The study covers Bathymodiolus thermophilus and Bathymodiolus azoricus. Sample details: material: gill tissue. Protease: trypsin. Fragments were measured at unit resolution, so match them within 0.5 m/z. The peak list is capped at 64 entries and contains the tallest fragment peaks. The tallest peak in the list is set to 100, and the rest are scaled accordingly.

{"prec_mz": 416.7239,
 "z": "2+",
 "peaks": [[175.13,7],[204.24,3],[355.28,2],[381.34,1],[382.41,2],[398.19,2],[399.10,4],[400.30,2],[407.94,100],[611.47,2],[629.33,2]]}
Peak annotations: y2 = 204.24, prec-H2O(2+) = 407.94, b5 = 629.33
Proposed peptide: ELEKEGK [toss-up]
Observed mass: 831.433 Da